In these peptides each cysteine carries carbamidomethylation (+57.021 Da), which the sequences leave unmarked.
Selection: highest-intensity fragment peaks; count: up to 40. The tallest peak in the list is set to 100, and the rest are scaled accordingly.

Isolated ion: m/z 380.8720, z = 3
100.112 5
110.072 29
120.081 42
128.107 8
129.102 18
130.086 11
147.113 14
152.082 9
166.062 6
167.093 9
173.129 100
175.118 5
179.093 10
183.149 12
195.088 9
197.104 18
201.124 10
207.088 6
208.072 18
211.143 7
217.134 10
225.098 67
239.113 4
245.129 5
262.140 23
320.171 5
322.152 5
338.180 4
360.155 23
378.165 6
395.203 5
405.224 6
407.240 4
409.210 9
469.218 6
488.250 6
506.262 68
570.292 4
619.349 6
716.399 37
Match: SLSHPLPFDK
Probability: 99%
Molecular formula: C53H81N13O15; Calculated mass: 1139.5975 Da; Error: -2.9 ppm; Matched intensity: 83%; Bonds covered: 7 of 9; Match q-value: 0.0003; Source protein: Transglutaminase-like domain-containing protein (CD630_30430, Q184N0); Species: Clostridioides difficile; Residues whose order the peaks leave open: S1-L2, S3-H4
Peak identities: a(2) (173.129), y(4) (506.262), internal SH (225.098), immonium F (120.081), y(6) (716.399), immonium H (110.072), internal PFD (360.155), y(2) (262.140), internal SH-CO (197.104), y(1)-H2O (129.102), y(1) (147.113), internal PL-CO (183.149), y(1)-NH3 (130.086), b(2) (201.124), internal PF-CO (217.134), y(3) (409.210), internal PL (211.143), y(5) (619.349), internal SH-H2O (207.088), y(4)-H2O (488.250), internal PF (245.129), internal LSH-H2O (320.171), internal SHP (322.152), internal LSH (338.180), internal PLPFD (570.292)

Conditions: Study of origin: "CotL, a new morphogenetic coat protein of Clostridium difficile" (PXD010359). Species of origin: Clostridioides difficile 630. Digestion enzyme: trypsin. The peptide ions were fragmented by HCD; the mass spectrometer was Q Exactive HF.